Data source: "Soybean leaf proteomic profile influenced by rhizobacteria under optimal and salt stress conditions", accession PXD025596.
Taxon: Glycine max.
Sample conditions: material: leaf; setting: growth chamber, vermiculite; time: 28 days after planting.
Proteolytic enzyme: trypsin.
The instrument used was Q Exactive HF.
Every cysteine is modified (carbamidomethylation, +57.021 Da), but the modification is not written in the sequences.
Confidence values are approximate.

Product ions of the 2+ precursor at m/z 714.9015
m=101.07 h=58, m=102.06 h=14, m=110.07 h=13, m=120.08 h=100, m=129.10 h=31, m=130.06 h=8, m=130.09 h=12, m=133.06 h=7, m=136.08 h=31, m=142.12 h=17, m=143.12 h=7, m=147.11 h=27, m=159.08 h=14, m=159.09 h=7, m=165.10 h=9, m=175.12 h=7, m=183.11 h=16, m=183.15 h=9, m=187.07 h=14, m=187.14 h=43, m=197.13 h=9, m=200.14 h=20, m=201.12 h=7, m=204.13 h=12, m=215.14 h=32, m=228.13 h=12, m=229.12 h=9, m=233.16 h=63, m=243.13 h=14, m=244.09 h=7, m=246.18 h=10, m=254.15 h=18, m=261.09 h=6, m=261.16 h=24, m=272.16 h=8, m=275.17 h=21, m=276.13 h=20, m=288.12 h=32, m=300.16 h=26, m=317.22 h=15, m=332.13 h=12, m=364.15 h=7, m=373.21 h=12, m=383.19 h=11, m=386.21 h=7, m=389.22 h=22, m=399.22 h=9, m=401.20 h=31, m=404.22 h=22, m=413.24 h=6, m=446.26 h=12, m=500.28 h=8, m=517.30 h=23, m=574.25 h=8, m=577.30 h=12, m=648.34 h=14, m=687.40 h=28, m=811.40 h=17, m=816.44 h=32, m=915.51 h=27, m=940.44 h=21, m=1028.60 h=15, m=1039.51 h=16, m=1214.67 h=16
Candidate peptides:
- ITGELVEGIIEAGK	99%
Formula: C63H109N15O22 | Calculated monoisotopic mass: 1427.7872 Da | Error: +0.9 ppm | Measured neutral mass: 1427.788 Da | Order taken from the database: I1-T2, G8-I9
Peak labels: {"a2": 187.14, "b2": 215.14, "y8": 816.44, "internal TGE": 288.12, "y1-H2O": 129.10, "b4": 401.20, "y7": 687.40, "y9": 915.51, "y1": 147.11, "internal GEL": 300.16, "y5": 517.30, "y4": 404.22, "y3": 275.17, "b3-H2O": 254.15, "y12": 1214.67, "y10": 1028.60, "immonium E": 102.06, "y2": 204.13, "a4": 373.21, "y1-NH3": 130.09, "b4-H2O": 383.19, "b2-H2O": 197.13, "internal GELV": 399.22, "b3": 272.16, "y5-NH3": 500.28, "y4-H2O": 386.21, "internal EGII": 413.24}